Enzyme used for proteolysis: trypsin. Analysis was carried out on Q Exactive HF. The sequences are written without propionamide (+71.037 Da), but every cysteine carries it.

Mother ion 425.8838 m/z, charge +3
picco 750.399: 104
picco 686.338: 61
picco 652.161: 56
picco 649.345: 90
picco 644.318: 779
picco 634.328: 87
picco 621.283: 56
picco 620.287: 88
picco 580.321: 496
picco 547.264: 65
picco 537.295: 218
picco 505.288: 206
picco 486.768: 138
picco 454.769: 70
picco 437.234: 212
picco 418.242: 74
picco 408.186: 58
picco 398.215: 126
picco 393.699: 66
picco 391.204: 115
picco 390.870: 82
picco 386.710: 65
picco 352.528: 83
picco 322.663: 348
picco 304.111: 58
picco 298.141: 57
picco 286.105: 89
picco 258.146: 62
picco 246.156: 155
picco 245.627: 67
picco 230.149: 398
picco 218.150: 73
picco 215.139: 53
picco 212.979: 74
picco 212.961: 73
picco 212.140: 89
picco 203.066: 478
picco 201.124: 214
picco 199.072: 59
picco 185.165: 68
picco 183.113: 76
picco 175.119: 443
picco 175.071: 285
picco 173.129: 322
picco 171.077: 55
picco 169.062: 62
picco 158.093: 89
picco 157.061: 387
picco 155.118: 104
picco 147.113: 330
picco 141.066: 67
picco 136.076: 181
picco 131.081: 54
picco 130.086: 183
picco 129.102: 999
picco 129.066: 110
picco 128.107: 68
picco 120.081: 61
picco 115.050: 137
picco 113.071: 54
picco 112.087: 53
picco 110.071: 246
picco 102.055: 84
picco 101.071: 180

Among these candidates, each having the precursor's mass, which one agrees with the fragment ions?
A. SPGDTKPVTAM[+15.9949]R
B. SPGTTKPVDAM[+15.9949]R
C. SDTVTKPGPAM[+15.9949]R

Answer: C

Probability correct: 0.99
Explained peaks:
- y1, 175.119
- y4^2, 245.627
- y5, 547.264
- y6, 644.318
- y6^2, 322.663
- y7^2, 386.710
- y8^2, 437.234
- y9^2, 486.768
- y10^2, 537.295
- b2, 203.066
- b3, 304.111
- b8^2, 393.699
- y1-NH3, 158.093
- y6-CH4SO, 580.321
- y9-CH4SO^2, 454.769
- b3-H2O, 286.105
- a2, 175.071
- imm R-NH3, 112.087